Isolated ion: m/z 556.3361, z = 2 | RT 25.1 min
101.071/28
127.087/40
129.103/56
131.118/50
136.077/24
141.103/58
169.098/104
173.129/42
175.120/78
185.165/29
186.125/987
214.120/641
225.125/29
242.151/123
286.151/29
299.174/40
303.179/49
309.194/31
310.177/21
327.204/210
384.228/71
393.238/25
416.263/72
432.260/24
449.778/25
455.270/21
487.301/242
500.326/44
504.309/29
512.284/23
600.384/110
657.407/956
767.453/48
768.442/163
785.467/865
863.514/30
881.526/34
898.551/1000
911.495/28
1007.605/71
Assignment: NVLQGIALQR (99%)
Elemental formula: C48H86N16O14; Theoretical neutral mass: 1110.6509 Da; Precursor mass error: +6.0 ppm; Protein match: Bifunctional protein FolD (folD, A0A8S0WGR9); Protein positions: 271-280; Neutral mass: 1110.658 Da; Residues the ladder does not order: N1-V2
Ion assignments:
y8: 898.55
a2: 186.13
y6: 657.41
y7: 785.47
b2: 214.12
y4: 487.30
b3: 327.20
y7-NH3: 768.44
int. LQ: 242.15
y5: 600.38
y1: 175.12
y3: 416.26
y2: 303.18
int. LQG: 299.17
y8-NH3: 881.53
b3-H2O: 309.19
y2-NH3: 286.15
imm Q: 101.07
y7++: 393.24
y8++: 449.78
b5: 512.28
b3-NH3: 310.18

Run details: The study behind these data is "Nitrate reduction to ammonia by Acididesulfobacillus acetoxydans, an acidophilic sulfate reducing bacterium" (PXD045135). Taxon: Acididesulfobacillus acetoxydans. The proteins had been digested by trypsin. Spectra were acquired by HCD fragmentation; the instrument was Orbitrap Exploris 480.